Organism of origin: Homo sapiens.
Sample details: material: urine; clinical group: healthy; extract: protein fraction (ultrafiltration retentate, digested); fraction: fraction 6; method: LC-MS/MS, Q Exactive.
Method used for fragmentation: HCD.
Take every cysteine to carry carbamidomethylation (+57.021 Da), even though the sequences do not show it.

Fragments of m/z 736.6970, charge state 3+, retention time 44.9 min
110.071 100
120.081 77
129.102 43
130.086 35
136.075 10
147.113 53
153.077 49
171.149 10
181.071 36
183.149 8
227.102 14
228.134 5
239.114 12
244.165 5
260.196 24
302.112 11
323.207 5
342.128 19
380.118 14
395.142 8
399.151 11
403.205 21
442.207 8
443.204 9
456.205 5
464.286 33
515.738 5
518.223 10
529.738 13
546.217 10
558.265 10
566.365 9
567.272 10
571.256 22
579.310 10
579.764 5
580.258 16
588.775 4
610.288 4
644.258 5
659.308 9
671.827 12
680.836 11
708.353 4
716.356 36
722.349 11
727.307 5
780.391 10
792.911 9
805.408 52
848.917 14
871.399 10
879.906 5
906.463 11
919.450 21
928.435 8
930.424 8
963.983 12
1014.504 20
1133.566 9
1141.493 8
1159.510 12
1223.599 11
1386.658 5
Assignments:
| m/z | ion |
|---|---|
| 147.113 | y1+ |
| 260.196 | y2+ |
| 464.286 | y4+ |
| 579.310 | y5+ |
| 708.353 | y6+ |
| 805.408 | y7+ |
| 403.205 | y7++ |
| 919.450 | y8+ |
| 906.463 | y15++ |
| 963.983 | y16++ |
| 1014.504 | y17++ |
| 181.071 | b1+ |
| 928.435 | b7+ |
| 588.775 | b9++ |
| 129.102 | y1-H2O+ |
| 130.086 | y1-NH3+ |
| 456.205 | b7-NH3++ |
| 529.738 | b8-NH3++ |
| 1159.510 | b9-NH3+ |
| 579.764 | b9-H2O++ |
| 580.258 | b9-NH3++ |
| 153.077 | a1+ |
| 227.102 | internal-PE |
| 228.134 | internal-IN |
| 342.128 | internal-PED |
| 399.151 | internal-PEDG |
| 546.217 | internal-PEDGF |
| 110.071 | immonium H |
| 120.081 | immonium F |
Possible peptides: {"(carb)-HTDLDRFFTINPEDGFIK": "99%"}
PTMs: carbamylation on the N-terminus
Monoisotopic mass: 2207.0647 Da
Precursor error: +2.0 ppm
Intensity explained: 68%
Bond coverage: 12 of 17
Protein match: Cadherin-11 (CDH11, P55287)
Organism: Homo sapiens
Order taken from the database: L4-F7, F8-T9, G15-F16